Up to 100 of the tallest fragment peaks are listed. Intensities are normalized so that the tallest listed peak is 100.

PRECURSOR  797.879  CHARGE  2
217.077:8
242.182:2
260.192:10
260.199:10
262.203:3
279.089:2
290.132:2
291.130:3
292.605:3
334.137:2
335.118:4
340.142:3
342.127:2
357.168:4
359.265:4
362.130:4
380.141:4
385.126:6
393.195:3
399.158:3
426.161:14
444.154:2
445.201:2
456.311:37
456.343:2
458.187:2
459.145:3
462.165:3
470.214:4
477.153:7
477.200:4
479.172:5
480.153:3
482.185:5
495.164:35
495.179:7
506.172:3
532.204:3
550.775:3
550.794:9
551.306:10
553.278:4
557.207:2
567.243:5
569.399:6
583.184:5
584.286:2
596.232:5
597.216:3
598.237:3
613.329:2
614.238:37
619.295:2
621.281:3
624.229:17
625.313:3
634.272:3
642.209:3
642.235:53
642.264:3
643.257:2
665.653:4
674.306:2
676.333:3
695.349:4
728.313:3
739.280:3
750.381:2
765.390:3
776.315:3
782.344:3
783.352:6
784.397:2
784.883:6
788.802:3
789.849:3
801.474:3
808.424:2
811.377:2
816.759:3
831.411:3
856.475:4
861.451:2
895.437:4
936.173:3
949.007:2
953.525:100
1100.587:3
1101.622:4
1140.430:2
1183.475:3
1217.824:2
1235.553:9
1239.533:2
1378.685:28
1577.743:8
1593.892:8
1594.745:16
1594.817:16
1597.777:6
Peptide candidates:
1. SEYDFPGDDIPVIK: 99%
Modifications: none; Molecular formula: C73H107N15O25; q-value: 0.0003; Precursor neutral mass: 1593.743 Da
Assignments: 260.20 -> y2 | 359.27 -> y3 | 456.31 -> y4 | 569.40 -> y5 | 856.48 -> y8 | 953.53 -> y9 | 1100.59 -> y10 | 550.79 -> y10^2 | 1378.69 -> y12 | 217.08 -> b2 | 380.14 -> b3 | 495.18 -> b4 | 642.24 -> b5 | 739.28 -> b6 | 362.13 -> b3-H2O | 477.15 -> b4-H2O | 624.23 -> b5-H2O | 614.24 -> a5 | 1594.75 -> parent | 426.16 -> internal-YDF

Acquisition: The protease here was trypsin.